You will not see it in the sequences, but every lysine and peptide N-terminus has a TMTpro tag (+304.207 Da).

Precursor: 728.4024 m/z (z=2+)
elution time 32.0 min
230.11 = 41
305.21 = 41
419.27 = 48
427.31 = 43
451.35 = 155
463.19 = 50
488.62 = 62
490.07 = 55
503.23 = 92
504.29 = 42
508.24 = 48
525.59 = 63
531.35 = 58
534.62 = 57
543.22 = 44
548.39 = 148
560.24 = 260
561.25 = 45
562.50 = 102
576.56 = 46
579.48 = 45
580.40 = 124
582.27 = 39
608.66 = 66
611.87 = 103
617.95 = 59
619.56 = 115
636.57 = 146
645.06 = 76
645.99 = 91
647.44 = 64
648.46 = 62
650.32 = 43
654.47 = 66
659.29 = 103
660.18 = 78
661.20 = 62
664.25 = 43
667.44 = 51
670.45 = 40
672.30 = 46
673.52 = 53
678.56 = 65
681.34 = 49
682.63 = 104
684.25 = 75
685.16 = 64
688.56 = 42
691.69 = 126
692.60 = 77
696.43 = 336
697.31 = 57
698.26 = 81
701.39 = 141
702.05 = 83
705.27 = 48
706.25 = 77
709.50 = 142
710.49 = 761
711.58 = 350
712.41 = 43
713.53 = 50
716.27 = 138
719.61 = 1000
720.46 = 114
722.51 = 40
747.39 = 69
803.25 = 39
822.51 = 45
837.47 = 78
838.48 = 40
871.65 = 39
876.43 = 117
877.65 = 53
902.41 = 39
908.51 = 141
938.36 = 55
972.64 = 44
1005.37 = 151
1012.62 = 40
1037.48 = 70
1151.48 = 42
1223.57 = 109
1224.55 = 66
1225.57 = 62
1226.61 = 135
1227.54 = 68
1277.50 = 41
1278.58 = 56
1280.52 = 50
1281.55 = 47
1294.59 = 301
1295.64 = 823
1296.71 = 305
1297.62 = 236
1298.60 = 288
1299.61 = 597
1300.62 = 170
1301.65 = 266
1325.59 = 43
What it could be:
* NEAQEEK - 98%
Monoisotopic mass: 1454.7862 Da
Mass error: +2.8 ppm
Bonds covered: 6 of 6
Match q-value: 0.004
Protein match: T-complex protein 1 subunit beta (CCT2, Q9W392)
Protein positions: 13-19
Order not fixed by the main ion series: none
Ions assigned: b1 at 419.27; y1 at 451.35; b2-NH3 at 531.35; b2 at 548.39; y2 at 580.40; y3 at 709.50; p-H2O^2 at 719.61; b4 at 747.39; y4 at 837.47; y4 isotope at 838.48; b5 at 876.43; y5 at 908.51; b6 at 1005.37; y6 at 1037.48

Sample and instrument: Species of origin: Drosophila melanogaster. Peptides were produced with trypsin as the protease. Spectra were recorded on Orbitrap Fusion Lumos using CID fragmentation. Low-resolution MS/MS; allow 0.5 m/z on fragment masses.